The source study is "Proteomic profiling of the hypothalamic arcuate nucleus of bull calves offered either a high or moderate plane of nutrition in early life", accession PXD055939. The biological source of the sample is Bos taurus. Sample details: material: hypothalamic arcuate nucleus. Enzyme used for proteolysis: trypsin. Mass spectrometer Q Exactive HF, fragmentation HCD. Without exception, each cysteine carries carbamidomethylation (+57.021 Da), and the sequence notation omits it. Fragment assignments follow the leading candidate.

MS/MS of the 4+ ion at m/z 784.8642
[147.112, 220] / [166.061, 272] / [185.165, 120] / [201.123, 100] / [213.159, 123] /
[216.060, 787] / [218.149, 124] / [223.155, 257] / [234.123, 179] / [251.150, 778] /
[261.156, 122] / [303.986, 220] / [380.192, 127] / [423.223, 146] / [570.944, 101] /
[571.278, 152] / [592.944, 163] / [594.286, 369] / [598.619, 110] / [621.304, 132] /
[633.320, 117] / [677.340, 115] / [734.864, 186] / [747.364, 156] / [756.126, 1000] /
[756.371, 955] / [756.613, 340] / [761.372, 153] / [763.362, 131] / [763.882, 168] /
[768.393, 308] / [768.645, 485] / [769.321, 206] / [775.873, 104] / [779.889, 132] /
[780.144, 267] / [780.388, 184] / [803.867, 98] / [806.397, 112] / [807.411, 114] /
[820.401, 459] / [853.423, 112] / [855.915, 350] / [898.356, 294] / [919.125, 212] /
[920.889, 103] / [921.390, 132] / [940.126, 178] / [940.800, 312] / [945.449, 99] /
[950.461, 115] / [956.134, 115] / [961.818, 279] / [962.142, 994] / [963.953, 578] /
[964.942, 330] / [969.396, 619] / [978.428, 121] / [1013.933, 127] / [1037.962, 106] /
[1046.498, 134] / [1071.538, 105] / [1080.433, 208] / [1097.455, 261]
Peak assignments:
251.150 b2
969.396 y8
963.953 b18^2
820.401 b15^2
594.286 b5
855.915 b16^2
898.356 y7
1097.455 y9
223.155 a2
147.112 y1
1080.433 y9-NH3
769.321 y6
734.864 b13^2
571.278 b16^3 isotope
423.223 y3
763.362 b14^2
677.340 b12^2
570.944 b16^3
What it could be:
1. HIDIDPNNAHILDGNATDLQAECDAFEK, probability 98%
Modified residues: only the fixed ones | Elemental formula: C132H202N38O49S | Precursor mass error: +2.3 ppm | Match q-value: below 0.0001 | Protein's organism: Bos taurus